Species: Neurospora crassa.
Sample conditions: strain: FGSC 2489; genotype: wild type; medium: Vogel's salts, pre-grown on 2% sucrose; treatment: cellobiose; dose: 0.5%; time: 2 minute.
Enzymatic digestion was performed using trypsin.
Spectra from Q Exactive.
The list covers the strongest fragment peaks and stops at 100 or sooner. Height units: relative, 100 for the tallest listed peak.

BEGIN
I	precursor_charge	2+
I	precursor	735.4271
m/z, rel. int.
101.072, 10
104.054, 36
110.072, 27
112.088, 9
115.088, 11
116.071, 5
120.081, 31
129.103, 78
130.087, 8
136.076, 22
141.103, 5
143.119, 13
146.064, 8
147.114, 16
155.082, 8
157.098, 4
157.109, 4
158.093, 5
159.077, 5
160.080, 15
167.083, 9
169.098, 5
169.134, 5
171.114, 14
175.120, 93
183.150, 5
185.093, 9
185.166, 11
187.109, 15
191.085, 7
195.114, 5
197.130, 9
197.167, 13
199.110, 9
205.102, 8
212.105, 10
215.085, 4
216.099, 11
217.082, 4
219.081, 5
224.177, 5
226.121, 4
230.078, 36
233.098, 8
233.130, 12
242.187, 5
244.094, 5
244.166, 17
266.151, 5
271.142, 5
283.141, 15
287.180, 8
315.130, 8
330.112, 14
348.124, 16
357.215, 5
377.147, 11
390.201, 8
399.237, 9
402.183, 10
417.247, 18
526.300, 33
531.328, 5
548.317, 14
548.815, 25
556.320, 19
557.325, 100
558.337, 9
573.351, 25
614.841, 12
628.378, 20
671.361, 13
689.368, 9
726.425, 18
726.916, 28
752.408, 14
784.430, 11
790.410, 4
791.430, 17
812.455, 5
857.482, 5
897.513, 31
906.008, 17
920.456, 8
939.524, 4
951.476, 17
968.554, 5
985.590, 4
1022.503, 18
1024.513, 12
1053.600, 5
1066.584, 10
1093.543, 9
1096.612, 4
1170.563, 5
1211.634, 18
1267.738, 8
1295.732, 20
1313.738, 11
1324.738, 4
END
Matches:
- KIDQALLDRLER (prob. 0.99)
Calculated monoisotopic mass: 1468.8362 Da
Cleavages seen: 7 of 11
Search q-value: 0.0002
Protein's organism: Neurospora crassa
Order taken from the database: K1-I2, L6-D8, L10-E11
Assignments: y9 2+ = 557.325; y1 = 175.120; b8 = 897.513; prec-NH3 2+ = 726.916; y9-NH3 2+ = 548.815; y4 = 573.351; b11 = 1295.732; b5 = 556.320; prec-H2O 2+ = 726.425; y3 = 417.247; y10-NH3 = 1211.634; y9-H2O 2+ = 548.317; y5-NH3 = 671.361; y10 2+ = 614.841; y6-NH3 = 784.430; Imm-Q = 101.072; Imm-R-NH3 = 112.088; y3-H2O = 399.237; DQA internal = 315.130; a11 = 1267.738; b3 = 357.215; b9 = 1053.600; b2-H2O = 224.177; b2 = 242.187; y8-NH3 = 968.554; y1-NH3 = 158.093; y9-NH3 = 1096.612; y1-H2O = 157.109; y11-NH3 = 1324.738; y8 = 985.590